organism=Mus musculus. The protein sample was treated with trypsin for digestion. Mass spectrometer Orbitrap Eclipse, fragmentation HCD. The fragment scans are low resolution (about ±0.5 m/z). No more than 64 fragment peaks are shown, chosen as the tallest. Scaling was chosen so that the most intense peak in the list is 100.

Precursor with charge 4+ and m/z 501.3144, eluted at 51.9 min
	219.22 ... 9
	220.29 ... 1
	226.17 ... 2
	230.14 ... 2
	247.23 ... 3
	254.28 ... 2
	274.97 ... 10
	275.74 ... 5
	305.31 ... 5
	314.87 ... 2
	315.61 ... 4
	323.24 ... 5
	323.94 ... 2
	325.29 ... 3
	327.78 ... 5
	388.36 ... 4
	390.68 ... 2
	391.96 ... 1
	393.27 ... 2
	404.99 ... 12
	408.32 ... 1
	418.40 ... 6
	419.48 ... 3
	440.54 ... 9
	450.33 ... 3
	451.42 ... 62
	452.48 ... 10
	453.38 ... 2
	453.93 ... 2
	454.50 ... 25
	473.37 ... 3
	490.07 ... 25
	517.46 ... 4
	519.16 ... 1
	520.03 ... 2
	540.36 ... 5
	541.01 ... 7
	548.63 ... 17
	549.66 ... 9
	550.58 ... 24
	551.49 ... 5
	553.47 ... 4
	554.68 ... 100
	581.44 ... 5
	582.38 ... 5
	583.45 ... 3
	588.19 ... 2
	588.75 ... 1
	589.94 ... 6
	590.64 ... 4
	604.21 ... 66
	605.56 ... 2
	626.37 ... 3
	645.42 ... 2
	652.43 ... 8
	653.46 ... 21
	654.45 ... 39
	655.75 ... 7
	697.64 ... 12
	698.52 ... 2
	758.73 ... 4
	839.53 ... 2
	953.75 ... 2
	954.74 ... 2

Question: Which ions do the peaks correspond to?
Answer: b(5)^2+ = 404.99; b(1) = 418.40; y(1) = 451.42; y(1) M+1 = 452.48; b(6)^2+ = 454.50; b(7)^2+ = 490.07; b(2) = 517.46; y(7)^2+ = 548.63; y(2) = 550.58; y(2) M+1 = 551.49; b(8)^2+ = 554.68; b(9)^2+ = 604.21; b(10)^2+ = 653.46; b(3) = 654.45; y(3) = 697.64; y(3) M+1 = 698.52

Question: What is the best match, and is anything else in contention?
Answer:
- [TMTpro]-LVHPGVAEVVFVK[TMTpro] - confident, 99%

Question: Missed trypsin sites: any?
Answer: None.

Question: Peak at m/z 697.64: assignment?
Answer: Ion: y(3). m/z: 697.64. Corresponds to the last 3 residues (FVK), charge 1+.

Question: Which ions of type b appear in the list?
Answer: b1, b2, b3, b5, b6, b7, b8, b9 and b10.

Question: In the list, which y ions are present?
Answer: y1, y2, y3 and y7.